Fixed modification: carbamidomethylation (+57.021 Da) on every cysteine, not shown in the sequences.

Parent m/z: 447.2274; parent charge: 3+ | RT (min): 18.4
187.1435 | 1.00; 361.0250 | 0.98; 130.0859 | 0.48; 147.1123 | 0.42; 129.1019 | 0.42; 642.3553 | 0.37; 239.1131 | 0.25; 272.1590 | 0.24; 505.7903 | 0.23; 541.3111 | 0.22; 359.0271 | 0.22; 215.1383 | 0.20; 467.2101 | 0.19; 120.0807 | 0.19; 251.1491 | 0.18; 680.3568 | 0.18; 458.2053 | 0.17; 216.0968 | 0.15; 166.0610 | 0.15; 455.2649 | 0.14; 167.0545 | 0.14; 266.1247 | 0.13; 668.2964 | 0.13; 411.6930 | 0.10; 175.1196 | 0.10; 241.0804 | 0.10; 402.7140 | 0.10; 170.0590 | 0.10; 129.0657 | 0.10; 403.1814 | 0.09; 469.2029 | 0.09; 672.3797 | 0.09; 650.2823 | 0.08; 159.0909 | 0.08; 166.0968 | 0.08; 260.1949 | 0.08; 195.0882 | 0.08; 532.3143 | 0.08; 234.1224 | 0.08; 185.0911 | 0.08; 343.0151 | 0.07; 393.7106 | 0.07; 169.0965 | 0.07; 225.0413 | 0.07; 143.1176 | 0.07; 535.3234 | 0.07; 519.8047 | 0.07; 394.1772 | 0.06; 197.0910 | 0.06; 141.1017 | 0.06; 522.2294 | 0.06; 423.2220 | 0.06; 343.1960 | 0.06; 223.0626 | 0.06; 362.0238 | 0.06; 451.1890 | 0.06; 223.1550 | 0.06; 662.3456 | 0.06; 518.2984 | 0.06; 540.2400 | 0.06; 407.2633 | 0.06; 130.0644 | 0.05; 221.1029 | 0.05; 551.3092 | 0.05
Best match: HTTEAQHQFLK (very high)
Modifications: none
Chemical formula: C59H90N18O18
Explained intensity: 32%
Cleavages seen: 8 of 10
Protein: Ribosomal RNA processing protein 1 homolog A (Rrp1, P56183)
Location: 87-97
Protein's organism: Mus musculus
Peptide ends: one end was not made by the enzyme
Residues the ladder does not order: H1-T2, T3-E4
Peak identities:
ion	m/z
y(1)-NH3	130.0859
y(1)	147.1123
y(1)-H2O	129.1019
b(2)	239.1131
b(8)++	467.2101
immonium F	120.0807
b(8)-H2O++	458.2053
b(6)	668.2964
b(7)++	403.1814
b(4)	469.2029
y(5)	672.3797
b(6)-H2O	650.2823
y(2)	260.1949
y(4)	535.3234
b(7)-H2O++	394.1772
b(5)-H2O	522.2294
b(4)-H2O	451.1890
y(4)-NH3	518.2984
b(5)	540.2400
y(3)	407.2633
b(2)-H2O	221.1029

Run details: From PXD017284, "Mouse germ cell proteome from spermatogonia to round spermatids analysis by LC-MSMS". Sample: Mus musculus. Conditions of this sample: material: male germ cells; fraction: fraction 5. Enzyme used for proteolysis: trypsin. The spectra come from Q Exactive HF, and fragmentation was by HCD.